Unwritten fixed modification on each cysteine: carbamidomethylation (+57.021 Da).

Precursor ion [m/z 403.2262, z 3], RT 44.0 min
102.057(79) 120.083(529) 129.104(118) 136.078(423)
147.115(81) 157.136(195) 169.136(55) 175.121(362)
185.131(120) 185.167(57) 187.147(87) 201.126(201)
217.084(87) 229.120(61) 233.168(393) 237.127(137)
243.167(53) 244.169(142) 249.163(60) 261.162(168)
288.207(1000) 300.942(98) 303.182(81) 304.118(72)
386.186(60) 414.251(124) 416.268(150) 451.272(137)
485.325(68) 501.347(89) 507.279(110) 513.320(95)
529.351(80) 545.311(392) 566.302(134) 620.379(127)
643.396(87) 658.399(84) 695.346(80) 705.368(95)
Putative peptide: GRLSVEDYLR
Assignment confidence: 0.99
Molecular formula: C52H86N16O17
Intensity explained: 38%
Cleavages seen: 6 of 9
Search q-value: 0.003
Protein: Methionyl-tRNA formyltransferase (fmt, A0A5F0MC97)
Neutral mass: 1206.657 Da
Order taken from the database: G1-S4
Interpreted peaks:
102.057(79)[imm E] 120.083(529)[unknown] 129.104(118)[unknown] 136.078(423)[imm Y]
147.115(81)[unknown] 157.136(195)[unknown] 169.136(55)[unknown] 175.121(362)[y1]
185.131(120)[unknown] 185.167(57)[unknown] 187.147(87)[unknown] 201.126(201)[unknown]
217.084(87)[unknown] 229.120(61)[unknown] 233.168(393)[unknown] 237.127(137)[unknown]
243.167(53)[unknown] 244.169(142)[unknown] 249.163(60)[unknown] 261.162(168)[unknown]
288.207(1000)[y2] 300.942(98)[unknown] 303.182(81)[unknown] 304.118(72)[unknown]
386.186(60)[unknown] 414.251(124)[b4] 416.268(150)[unknown] 451.272(137)[y3]
485.325(68)[a5] 501.347(89)[unknown] 507.279(110)[unknown] 513.320(95)[b5]
529.351(80)[unknown] 545.311(392)[unknown] 566.302(134)[y4] 620.379(127)[unknown]
643.396(87)[unknown] 658.399(84)[unknown] 695.346(80)[y5] 705.368(95)[unknown]

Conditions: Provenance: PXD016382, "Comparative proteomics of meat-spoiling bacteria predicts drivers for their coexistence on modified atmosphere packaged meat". Recorded for this sample: material: bacterial cells; medium: meat simulation medium; time: exponential growth phase. The digesting enzyme was trypsin. Mass spectrometer: Q Exactive HF-X. Fragmentation method: HCD.